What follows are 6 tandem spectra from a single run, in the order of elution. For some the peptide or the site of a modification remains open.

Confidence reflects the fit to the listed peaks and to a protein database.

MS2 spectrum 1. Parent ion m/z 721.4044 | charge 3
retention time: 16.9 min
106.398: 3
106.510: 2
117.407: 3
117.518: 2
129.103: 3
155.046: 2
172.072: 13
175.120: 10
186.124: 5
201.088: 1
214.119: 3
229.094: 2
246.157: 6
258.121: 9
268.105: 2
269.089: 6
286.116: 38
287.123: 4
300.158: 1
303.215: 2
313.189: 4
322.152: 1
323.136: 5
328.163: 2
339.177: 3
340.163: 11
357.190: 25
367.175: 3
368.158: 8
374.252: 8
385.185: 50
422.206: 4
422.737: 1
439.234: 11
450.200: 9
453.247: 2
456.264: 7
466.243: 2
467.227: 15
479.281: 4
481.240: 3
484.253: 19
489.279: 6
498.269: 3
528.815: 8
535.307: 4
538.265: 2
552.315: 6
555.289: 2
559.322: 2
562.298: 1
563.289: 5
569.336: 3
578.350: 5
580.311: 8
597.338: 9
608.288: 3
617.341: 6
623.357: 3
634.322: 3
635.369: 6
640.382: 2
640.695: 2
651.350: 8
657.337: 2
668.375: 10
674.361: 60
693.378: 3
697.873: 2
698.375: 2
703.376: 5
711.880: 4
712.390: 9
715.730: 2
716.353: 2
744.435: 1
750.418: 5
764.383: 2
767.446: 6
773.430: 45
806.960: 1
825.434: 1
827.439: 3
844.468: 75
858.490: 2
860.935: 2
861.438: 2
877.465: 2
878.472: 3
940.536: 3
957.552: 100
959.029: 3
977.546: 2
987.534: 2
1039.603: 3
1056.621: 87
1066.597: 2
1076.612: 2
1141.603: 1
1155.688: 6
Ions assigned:
y1	175.120
y2	246.157
y5	559.322
y7	744.435
y8	858.490
y9	987.534
y15^2+	806.960
y18^3+	640.695
b3	300.158
b8	878.472
b9	977.546
b9^2+	489.279
b10	1076.612
b18^2+	959.029
y13-H2O^2+	698.375
b8-NH3	861.438
parent-NH3^3+	715.730
Peptide: IEGHLKAEVVVENGKVVDAR
Chance of being right: 0.90
PTMs: none; Explained intensity: 6%; Neutral mass: 2161.191 Da
Apparently also in the isolation window: GNNVVLAVGQDAKR (2+), giving b2 172.072, b3 286.116, y2 303.215, y3 374.252, b4 385.185, b5 484.253, b6 597.338, y5 617.341, b7 668.375, y6 674.361, b8 767.446, y7 773.430, y8 844.468, y9 957.552, y10 1056.621, y11 1155.688

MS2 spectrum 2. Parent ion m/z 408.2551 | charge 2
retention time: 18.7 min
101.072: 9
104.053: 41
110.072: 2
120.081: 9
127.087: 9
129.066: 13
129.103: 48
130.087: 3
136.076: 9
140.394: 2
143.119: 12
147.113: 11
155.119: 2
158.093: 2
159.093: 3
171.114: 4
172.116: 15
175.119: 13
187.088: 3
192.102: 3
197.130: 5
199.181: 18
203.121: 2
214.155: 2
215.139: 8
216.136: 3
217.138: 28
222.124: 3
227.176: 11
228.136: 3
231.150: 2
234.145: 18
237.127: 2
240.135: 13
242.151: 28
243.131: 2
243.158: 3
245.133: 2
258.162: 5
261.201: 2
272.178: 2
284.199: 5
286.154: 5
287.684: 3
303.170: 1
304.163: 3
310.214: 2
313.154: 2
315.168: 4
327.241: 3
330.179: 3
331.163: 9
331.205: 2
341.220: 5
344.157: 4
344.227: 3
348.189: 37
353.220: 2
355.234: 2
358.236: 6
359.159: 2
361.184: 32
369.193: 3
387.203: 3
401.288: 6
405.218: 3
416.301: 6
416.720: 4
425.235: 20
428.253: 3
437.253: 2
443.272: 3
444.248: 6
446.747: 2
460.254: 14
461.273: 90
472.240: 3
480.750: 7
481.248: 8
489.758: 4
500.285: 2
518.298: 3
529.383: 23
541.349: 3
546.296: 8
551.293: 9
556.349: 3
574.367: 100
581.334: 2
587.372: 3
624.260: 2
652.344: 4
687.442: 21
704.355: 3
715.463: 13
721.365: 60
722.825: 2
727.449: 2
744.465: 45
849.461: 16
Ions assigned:
y1	147.113
y2	234.145
y3	348.189
y4	461.273
y5^2+	287.684
y6	687.442
y6^2+	344.227
y7	744.465
b2	129.066
b3	242.151
b4	355.234
y1-H2O	129.103
y1-NH3	130.087
y2-H2O	216.136
y3-H2O	330.179
y3-NH3	331.163
y4-NH3	444.248
y5-H2O	556.349
a2	101.072
a3	214.155
a4	327.241
int. GL-CO	143.119
int. GL	171.114
int. LL-CO	199.181
int. LL	227.176
int. LN	228.136
int. GLL	284.199
int. LNS	315.168
int. LLN	341.220
int. LLNS	428.253
Peptide: AGLLLNSK
Chance of being right: 0.50
Alternative assignments: AGILLNSK, probability 0.50
I/L variants: identical fragment masses.
Neutral mass: 814.496 Da
Apparently also in the isolation window: MLEKFNVGER (3+), giving y1 175.119, b2 245.133, y2 304.163, y3 361.184, y4 460.254, y6 721.365, y7 849.461

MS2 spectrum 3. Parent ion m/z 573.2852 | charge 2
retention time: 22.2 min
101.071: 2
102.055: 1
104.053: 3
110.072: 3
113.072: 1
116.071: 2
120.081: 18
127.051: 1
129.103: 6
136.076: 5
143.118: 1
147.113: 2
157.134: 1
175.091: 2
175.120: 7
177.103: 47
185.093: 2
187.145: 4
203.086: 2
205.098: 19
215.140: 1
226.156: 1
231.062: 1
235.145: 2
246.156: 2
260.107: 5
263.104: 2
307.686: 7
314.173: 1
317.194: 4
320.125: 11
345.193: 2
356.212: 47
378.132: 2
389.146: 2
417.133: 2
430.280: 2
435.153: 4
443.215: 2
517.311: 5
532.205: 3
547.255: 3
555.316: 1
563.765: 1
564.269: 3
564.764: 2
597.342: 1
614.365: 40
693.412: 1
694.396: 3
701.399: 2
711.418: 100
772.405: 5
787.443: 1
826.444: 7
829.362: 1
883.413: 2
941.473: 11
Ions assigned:
y1	175.120
y2	246.156
y3	317.194
y4	430.280
y5	517.311
y6	614.365
y6^2+	307.686
y7	711.418
y7^2+	356.212
y8	826.444
y9	941.473
b2	205.098
b3	320.125
b4	435.153
b5	532.205
y6-NH3	597.342
y7-H2O	693.412
y7-NH3	694.396
a2	177.103
int. PS	185.093
int. DD	231.062
int. FD	263.104
int. FDD	378.132
F immonium	120.081
Peptide: GFDDPPSLAAR
Chance of being right: 0.99
PTMs: none; Explained intensity: 82%; Neutral mass: 1144.556 Da

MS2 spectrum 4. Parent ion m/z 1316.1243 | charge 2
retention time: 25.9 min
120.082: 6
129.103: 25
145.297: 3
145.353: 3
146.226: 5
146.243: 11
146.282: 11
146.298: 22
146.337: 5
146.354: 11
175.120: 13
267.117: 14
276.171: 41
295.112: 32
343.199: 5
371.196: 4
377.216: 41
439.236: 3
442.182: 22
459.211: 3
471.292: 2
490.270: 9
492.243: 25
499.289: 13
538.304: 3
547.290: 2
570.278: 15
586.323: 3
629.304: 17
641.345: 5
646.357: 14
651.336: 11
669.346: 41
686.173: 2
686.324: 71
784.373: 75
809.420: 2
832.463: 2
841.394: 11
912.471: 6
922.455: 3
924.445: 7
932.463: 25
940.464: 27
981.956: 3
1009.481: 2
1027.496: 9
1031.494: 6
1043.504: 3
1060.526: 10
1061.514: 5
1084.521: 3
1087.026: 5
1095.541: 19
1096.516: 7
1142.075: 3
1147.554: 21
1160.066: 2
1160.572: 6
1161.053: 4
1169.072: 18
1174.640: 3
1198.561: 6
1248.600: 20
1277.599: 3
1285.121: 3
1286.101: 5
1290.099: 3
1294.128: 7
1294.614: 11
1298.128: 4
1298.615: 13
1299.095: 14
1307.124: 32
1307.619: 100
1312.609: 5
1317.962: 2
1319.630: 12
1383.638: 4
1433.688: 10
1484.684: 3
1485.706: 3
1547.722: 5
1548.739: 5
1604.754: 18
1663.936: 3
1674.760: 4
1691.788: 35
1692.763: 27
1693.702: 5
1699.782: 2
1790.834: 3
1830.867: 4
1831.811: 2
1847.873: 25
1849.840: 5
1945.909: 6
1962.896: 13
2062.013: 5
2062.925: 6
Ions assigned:
y1	175.120
y2	276.171
y3	377.216
y4	492.243
y5	629.304
y6	686.324
y8	932.463
y9	1060.526
y10	1147.554
y11	1248.600
y12	1319.630
y13	1433.688
y14	1547.722
y15	1604.754
y16	1691.788
y17	1790.834
y18	1847.873
y18^2+	924.445
y19	1962.896
y19^2+	981.956
y20^2+	1031.494
y21^2+	1095.541
y22^2+	1169.072
b2	295.112
b3	442.182
b4	570.278
b5	669.346
b6	784.373
b7	841.394
b8	940.464
b9	1027.496
b10	1084.521
b11	1198.561
b12	1312.609
b13	1383.638
b14	1484.684
b16	1699.782
b18	1945.909
y9-NH3	1043.504
y16-NH3	1674.760
y21-NH3^2+	1087.026
y22-H2O^2+	1160.066
b5-H2O	651.336
b8-H2O	922.455
b9-H2O	1009.481
a2	267.117
a8	912.471
parent-H2O^2+	1307.124
parent-NH3^2+	1307.619
int. KVD	343.199
int. VDGV	371.196
int. YFK	439.236
int. FKVD	490.270
int. YFKV	538.304
F immonium	120.082
y22-H2O^2+ M+1	1160.572
Peptide: MYFKVDGVSGNNATSQFVGHDTTR
Chance of being right: 0.99
PTMs: none; Explained intensity: 76%; Neutral mass: 2630.234 Da

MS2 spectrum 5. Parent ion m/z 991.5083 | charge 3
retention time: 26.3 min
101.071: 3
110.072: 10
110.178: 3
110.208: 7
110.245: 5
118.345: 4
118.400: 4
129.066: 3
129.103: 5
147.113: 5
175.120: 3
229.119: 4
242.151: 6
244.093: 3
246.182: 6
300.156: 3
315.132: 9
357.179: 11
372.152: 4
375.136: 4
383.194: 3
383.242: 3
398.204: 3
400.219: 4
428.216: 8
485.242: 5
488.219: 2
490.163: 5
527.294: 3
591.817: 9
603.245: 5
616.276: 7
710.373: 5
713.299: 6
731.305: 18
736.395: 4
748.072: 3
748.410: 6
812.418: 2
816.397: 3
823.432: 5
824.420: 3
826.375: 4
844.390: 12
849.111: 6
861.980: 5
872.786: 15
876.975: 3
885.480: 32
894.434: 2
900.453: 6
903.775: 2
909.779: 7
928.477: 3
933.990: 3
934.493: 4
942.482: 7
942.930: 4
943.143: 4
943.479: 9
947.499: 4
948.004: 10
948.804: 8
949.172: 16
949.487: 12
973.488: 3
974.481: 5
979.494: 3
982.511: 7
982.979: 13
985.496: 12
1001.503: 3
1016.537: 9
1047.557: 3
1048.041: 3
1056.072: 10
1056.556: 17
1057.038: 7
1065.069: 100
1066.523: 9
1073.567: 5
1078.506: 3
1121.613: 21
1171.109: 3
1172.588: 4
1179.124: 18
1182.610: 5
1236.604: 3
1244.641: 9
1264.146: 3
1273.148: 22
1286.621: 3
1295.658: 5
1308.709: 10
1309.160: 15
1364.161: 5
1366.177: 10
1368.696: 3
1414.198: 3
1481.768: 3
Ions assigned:
y1	147.113
y2	246.182
y3	383.242
y9^2+	527.294
y10	1182.610
y10^2+	591.817
y12	1368.696
y13	1481.768
y15^2+	861.980
y17^2+	948.004
y18^2+	1016.537
y19^2+	1065.069
y20^2+	1121.613
y21^2+	1179.124
y22^2+	1244.641
y23^2+	1273.148
y25^2+	1366.177
b2	129.066
b3	242.151
b4	357.179
b5	428.216
b6	485.242
b7	616.276
b8	731.305
b9	844.390
b11	1078.506
b26^2+	1364.161
y1-H2O	129.103
y19-H2O^2+	1056.072
y19-NH3^2+	1056.556
y23-H2O^2+	1264.146
y26-NH3^2+	1414.198
b8-H2O	713.299
b9-H2O	826.375
b24-NH3^2+	1236.604
b25-H2O^2+	1286.621
a2	101.071
a5	400.219
a9	816.397
parent-H2O^3+	985.496
int. LD	229.119
int. DAG	244.093
int. ALD	300.156
int. DAGM	375.136
H immonium	110.072
Peptide: GALDAGMDIPHGDKIIADEERLNGTHVK
Chance of being right: 0.99
PTMs: none; Explained intensity: 56%; Neutral mass: 2971.503 Da

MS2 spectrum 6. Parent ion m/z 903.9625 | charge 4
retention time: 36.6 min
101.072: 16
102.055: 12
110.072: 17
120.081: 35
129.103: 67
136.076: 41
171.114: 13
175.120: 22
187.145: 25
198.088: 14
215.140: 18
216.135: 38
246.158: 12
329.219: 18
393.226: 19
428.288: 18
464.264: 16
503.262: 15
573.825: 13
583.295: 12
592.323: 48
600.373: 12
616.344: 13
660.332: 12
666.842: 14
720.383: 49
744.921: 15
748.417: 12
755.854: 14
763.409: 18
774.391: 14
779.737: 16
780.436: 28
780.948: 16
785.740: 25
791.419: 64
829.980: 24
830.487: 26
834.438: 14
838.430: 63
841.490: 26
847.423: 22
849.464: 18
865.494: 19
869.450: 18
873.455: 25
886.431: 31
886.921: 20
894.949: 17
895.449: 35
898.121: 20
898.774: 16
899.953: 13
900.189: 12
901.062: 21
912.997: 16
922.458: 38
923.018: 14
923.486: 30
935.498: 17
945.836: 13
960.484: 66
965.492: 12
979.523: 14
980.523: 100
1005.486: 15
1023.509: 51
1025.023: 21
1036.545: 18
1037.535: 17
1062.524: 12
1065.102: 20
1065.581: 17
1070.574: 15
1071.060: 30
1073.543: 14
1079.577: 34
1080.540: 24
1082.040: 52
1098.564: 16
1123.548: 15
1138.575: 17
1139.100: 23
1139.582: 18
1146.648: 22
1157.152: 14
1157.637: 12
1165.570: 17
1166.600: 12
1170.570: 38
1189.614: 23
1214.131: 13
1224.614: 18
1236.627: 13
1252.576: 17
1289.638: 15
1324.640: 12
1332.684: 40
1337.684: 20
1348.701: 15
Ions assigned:
y1	175.120
y5	503.262
y6	616.344
y7	763.409
y8	834.438
y9	935.498
y10	1098.564
y12	1332.684
y12^2+	666.842
y16^2+	838.430
y18^2+	960.484
y19^2+	1025.023
y20^2+	1082.040
y21^2+	1138.575
y23^2+	1224.614
y25^2+	1324.640
y30^3+	1062.524
b2	216.135
b3	329.219
b4	428.288
b6	600.373
b9	965.492
b10	1036.545
b11	1165.570
b11^2+	583.295
b12	1236.627
b13	1337.684
b16^2+	847.423
b23^2+	1189.614
b29^3+	1037.535
y10-H2O	1080.540
y20-NH3^2+	1073.543
b13-H2O^2+	660.332
b15-NH3^2+	774.391
b17-H2O^2+	894.949
b17-NH3^2+	895.449
E immonium	102.055
H immonium	110.072
F immonium	120.081
Y immonium	136.076
Peptide: SKIVATSYDAEATLNELMGTGKPHYTAFISGPSR
Chance of being right: 0.99
PTMs: none; Explained intensity: 39%; Neutral mass: 3611.821 Da

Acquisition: Species listed for the study: Nitratidesulfovibrio vulgaris str. Hildenborough and Methanococcus maripaludis S2. Experimental condition: material: whole cells; medium: CCMA medium, anaerobic, 37 °C; time: stationary phase. The digest was prepared with trypsin. These are HCD spectra acquired on Orbitrap Exploris 480.